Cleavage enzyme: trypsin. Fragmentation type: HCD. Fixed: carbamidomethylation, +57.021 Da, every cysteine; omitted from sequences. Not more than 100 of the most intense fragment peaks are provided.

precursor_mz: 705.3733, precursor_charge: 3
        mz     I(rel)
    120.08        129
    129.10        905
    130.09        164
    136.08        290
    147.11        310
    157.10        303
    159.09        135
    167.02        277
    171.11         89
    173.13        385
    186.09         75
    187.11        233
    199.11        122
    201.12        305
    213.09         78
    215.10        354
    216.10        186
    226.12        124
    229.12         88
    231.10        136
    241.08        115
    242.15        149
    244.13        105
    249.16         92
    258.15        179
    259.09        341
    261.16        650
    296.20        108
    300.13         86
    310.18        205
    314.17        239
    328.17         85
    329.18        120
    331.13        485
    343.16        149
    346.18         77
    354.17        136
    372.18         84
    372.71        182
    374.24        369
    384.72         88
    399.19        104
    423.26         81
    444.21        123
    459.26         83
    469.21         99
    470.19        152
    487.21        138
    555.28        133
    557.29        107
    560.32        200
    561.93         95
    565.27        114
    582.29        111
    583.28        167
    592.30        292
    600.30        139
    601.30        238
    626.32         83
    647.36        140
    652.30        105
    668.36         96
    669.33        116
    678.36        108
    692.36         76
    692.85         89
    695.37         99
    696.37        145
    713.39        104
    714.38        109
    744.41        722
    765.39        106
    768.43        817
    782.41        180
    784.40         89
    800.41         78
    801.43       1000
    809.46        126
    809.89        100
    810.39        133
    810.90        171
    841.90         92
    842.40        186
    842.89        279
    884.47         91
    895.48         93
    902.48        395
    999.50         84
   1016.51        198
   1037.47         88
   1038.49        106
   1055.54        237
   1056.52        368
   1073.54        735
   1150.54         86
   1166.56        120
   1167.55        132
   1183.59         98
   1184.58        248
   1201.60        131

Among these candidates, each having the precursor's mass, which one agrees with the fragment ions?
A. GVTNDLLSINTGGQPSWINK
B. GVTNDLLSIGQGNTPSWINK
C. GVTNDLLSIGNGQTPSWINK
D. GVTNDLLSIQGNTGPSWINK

D fits best.

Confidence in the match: confident
Labelled peaks:
a2: 129.10
y1-NH3: 130.09
y1: 147.11
b2: 157.10
Imm-W: 159.09
internal-VT-CO: 173.13
internal-QG: 186.09
internal-VT: 201.12
internal-TN: 216.10
internal-DL: 229.12
internal-IQ: 242.15
y2-NH3: 244.13
b3: 258.15
y2: 261.16
internal-QGN: 300.13
internal-SIQ: 329.18
internal-TND: 331.13
internal-NDL: 343.16
y6++: 372.71
y3: 374.24
internal-TNDL: 444.21
b5-H2O: 469.21
b5-NH3: 470.19
b5: 487.21
y4: 560.32
b6-H2O: 582.29
y11-H2O++: 592.30
b6: 600.30
y11++: 601.30
y5: 647.36
y13-H2O++: 692.36
y13-NH3++: 692.85
b7-H2O: 695.37
b7: 713.39
y6: 744.41
b8-H2O: 782.41
y7-NH3: 784.40
b8: 800.41
y7: 801.43
y8-H2O: 884.47
y8: 902.48
y9-NH3: 999.50
y9: 1016.51
y10-H2O: 1055.54
y10-NH3: 1056.52
y10: 1073.54
y11-H2O: 1183.59
y11-NH3: 1184.58
y11: 1201.60